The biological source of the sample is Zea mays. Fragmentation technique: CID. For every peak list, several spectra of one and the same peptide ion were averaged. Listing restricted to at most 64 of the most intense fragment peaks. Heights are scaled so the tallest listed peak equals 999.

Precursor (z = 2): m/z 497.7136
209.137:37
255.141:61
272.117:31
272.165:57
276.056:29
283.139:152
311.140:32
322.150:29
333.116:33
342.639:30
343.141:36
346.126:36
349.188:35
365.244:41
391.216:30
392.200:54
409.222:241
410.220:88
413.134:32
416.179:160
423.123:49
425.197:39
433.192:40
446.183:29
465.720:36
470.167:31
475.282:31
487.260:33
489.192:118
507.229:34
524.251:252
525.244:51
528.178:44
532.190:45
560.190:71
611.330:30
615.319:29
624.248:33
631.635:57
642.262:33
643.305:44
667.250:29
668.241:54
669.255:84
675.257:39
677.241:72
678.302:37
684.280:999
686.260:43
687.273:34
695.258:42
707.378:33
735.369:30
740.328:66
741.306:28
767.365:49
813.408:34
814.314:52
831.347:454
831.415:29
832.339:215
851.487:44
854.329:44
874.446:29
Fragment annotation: y2 +PR = 272.165, y3 +H = 409.222, y4 +D = 524.251, y5 +C[Carbamidomethyl] = 684.280, y5²⁺ = 342.639, y6 +F = 831.347, y6²⁺ = 416.179, b2 +YF = 311.140, y2-NH3 = 255.141, y3-H2O = 391.216, y3-NH3 = 392.200, y4-NH3 = 507.229, y5-NH3 = 667.250, y6-NH3 = 814.314, a2 = 283.139, precursor-NH3²⁺ = 489.192, internal C[Carbamidomethyl]D = 276.056, internal FC[Carbamidomethyl]D = 423.123, internal FC[Carbamidomethyl]DH = 560.190, y3+i = 410.220, y6+i = 832.339
Best hit: YFC[Carbamidomethyl]DHPR
Conf.: 99%
PTMs: carbamidomethylation on C3; Chemical formula: C44H59N13O12S; Matched intensity: 65%; Bonds covered: 5 of 6; Order not shown by the fragments: P6-R7